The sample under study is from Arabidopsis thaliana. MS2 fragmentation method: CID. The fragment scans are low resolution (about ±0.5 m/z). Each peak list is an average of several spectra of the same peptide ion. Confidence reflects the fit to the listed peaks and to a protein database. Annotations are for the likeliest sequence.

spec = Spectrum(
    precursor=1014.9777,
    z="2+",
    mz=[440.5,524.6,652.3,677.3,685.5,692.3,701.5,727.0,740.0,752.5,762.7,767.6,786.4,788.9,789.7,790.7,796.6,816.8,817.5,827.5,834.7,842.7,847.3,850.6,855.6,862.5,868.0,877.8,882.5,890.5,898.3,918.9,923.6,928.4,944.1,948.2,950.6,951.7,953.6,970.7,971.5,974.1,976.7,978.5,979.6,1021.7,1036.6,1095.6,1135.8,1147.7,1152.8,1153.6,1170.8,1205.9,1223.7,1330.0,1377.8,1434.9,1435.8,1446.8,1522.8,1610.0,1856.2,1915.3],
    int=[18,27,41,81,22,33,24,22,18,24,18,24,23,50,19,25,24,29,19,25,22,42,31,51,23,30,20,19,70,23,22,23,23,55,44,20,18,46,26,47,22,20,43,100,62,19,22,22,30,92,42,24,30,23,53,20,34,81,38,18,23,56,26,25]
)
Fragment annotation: 882.5 (y10); 1095.6 (y13); 1152.8 (y14); 1223.7 (y15); 1377.8 (y17); 1434.9 (y18); 788.9 (y20^2+); 817.5 (y21^2+); 524.6 (b7); 652.3 (b9); 1147.7 (b16); 1446.8 (b21); 1610.0 (b22); 1021.7 (y12-NH3); 1135.8 (y14-NH3); 1153.6 (y14 isotope); 1435.8 (y18 isotope)
Best hit: Q[-17.0265]AGGVGAAGPGAGGGVGGGGAYSSAR, fairly confident, 90%
PTMs: cyclisation to pyroglutamate on Q1
Calculated mass: 2027.9409 Da
Matched intensity: 33%
Order not fixed by the main ion series: Q1-V5, P10-G11, G14-V16, G17-A21, S23-R26